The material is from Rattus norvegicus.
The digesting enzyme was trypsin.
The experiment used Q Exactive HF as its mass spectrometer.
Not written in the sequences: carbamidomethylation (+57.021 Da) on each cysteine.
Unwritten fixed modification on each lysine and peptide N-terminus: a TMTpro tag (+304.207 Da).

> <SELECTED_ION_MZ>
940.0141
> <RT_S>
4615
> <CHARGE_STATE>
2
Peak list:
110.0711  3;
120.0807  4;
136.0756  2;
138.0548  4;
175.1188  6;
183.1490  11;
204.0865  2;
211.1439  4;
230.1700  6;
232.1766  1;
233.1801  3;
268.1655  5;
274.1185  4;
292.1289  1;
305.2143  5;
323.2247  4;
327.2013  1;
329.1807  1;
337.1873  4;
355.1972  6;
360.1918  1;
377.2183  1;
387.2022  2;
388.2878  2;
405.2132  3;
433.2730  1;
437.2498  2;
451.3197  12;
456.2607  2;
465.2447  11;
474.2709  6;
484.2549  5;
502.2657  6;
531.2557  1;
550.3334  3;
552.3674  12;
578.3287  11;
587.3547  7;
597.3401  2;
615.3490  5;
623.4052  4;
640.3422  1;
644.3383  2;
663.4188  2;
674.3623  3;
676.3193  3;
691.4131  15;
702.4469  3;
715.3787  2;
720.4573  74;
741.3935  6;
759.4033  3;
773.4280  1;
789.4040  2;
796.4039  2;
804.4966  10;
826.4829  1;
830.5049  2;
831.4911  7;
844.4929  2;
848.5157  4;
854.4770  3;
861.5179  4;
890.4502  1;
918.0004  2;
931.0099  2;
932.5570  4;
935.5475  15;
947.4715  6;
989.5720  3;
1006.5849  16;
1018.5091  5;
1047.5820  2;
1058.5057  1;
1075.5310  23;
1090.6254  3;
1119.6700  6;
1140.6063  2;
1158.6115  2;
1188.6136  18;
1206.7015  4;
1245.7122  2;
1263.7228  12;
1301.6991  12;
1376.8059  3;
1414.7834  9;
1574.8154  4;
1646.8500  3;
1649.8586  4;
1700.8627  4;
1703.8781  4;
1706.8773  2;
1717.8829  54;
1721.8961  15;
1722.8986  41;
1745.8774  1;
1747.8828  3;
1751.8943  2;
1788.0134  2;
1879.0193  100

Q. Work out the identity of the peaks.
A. 175.1188 y1, 676.3193 y6, 789.4040 y7, 890.4502 y8, 947.4715 y9, 1018.5091 y10, 1075.5310 y11, 1188.6136 y12, 1301.6991 y13, 1414.7834 y14, 465.2447 b1, 578.3287 b2, 691.4131 b3, 804.4966 b4, 861.5179 b5, 932.5570 b6, 989.5720 b7, 1090.6254 b8, 1058.5057 y11-NH3, 437.2498 a1, 550.3334 a2, 663.4188 a3, 931.0099 prec-H2O++, 1879.0193 prec, 329.1807 internal GTLG, 305.2143 intact tag

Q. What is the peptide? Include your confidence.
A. CLLLGAGTLGCNVAR
Estimated confidence: 0.99

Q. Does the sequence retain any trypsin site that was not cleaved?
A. Missed sites: 0.